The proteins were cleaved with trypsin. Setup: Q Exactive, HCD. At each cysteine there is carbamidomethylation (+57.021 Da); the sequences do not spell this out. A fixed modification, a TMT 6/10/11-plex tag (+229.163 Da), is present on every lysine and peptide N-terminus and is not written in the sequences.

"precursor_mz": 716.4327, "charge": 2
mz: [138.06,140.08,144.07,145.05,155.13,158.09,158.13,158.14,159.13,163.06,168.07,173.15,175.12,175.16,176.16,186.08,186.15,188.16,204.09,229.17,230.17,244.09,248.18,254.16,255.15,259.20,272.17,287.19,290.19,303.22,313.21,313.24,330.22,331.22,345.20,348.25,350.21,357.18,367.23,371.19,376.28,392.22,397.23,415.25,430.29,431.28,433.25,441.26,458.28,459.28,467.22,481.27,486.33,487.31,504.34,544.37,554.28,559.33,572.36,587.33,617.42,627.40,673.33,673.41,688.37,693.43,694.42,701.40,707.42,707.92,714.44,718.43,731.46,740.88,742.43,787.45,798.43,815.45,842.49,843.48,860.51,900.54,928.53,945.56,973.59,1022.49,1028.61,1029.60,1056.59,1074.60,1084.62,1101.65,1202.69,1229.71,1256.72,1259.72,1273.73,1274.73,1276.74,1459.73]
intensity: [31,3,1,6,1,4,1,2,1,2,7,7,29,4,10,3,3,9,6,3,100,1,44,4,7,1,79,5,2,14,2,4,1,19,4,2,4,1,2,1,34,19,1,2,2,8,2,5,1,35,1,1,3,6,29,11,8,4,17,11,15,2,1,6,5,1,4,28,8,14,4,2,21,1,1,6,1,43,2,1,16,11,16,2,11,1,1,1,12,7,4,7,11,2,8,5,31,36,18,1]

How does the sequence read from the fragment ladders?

Neutral precursor mass: 1430.851 Da, from m/z 716.4327 at charge 2+.

y series, reading in from the C-terminus, initial value water plus a proton (19.018):
y1 376.28: +357.26 = K(+229.16)
y2 504.34: +128.06 = Q
y3 617.42: +113.08 = L/I
y4 731.46: +114.04 = N
y5 860.51: +129.05 = E
y6 973.59: +113.08 = L/I
y7 1101.65: +128.06 = Q
Subtracting the last y ion from MH+: 330.21 = T with the terminal +229.16

With a proton (1.007) as the starting point, the b ladder from the N-terminus reads:
b1 331.22: +330.21 = T with the terminal +229.16
b2 459.28: +128.06 = Q
b3 572.36: +113.08 = L/I
b4 701.40: +129.04 = E
b5 815.45: +114.05 = N
b6 928.53: +113.08 = L/I
b7 1056.59: +128.06 = Q
Final b -> MH+ less water: 357.26 = K(+229.16)

Matched to TQLENIQK, 1430.850 Da calc. The mass differences alone cannot distinguish L from I.

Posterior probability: 0.99
Annotation:
mz,ion
230.17,intact tag
815.45,b5
459.28,b2
376.28,y1
504.34,y2
701.40,b4
731.46,y4
331.22,b1
572.36,b3
860.51,y5
928.53,b6
617.42,y3
707.92,precursor-NH3^2
303.22,a1
1056.59,b7
544.37,a3
973.59,y6
900.54,a6
707.42,precursor-H2O^2
431.28,a2
1101.65,y7
487.31,y2-NH3
673.41,a4
787.45,a5
441.26,b2-H2O
714.44,y4-NH3
1084.62,y7-NH3
486.33,y2-H2O
842.49,y5-H2O
798.43,b5-NH3
357.18,internal-LEN
371.19,internal-QLE
843.48,y5-NH3